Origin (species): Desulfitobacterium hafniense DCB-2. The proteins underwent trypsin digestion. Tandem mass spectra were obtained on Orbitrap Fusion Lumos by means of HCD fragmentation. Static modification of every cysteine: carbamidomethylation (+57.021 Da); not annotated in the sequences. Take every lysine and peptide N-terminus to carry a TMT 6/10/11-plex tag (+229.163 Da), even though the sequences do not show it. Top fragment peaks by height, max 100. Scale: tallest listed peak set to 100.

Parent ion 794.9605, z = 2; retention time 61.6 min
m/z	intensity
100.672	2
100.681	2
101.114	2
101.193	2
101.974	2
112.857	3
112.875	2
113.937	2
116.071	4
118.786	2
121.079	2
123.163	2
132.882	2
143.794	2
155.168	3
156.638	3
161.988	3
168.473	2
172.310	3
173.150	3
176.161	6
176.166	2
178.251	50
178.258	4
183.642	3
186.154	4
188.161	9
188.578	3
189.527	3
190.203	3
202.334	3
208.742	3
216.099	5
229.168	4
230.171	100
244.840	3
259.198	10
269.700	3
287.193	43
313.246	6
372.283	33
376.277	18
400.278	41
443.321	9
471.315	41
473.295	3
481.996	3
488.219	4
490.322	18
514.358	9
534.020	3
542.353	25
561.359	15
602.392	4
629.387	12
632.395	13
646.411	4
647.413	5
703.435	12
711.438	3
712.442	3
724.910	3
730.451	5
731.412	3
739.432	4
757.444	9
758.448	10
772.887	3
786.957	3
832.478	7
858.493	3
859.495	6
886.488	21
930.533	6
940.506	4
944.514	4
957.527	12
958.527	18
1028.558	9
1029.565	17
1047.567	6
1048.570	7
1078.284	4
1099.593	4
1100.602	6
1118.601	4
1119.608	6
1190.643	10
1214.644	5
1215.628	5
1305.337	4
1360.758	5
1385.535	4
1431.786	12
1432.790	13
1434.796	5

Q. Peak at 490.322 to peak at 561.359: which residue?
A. Gap 71.037: alanine (A), residue mass 71.037.

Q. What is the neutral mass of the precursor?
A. Take the m/z, subtract 1.00728, multiply what remains by 2, and you get 1587.906 Da.

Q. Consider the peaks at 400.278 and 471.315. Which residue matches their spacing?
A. The gap equals 71.037 and corresponds to alanine (A), which has a residue mass of 71.037.

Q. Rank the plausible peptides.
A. {"GIAASQEAAANK": "confident"}

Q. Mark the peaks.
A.
- 376.277: y1
- 490.322: y2
- 561.359: y3
- 632.395: y4
- 703.435: y5
- 832.478: y6
- 1047.567: y8
- 1118.601: y9
- 287.193: b1
- 400.278: b2
- 471.315: b3
- 542.353: b4
- 629.387: b5
- 757.444: b6
- 886.488: b7
- 957.527: b8
- 1028.558: b9
- 1099.593: b10
- 473.295: y2-17
- 1029.565: y8-18
- 1100.602: y9-18
- 739.432: b6-18
- 940.506: b8-17
- 259.198: a1
- 372.283: a2
- 443.321: a3
- 514.358: a4
- 858.493: a7
- 216.099: int. SQ
- 230.171: whole tag
- 1048.570: y8 13C

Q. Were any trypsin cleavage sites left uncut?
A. Count: 0.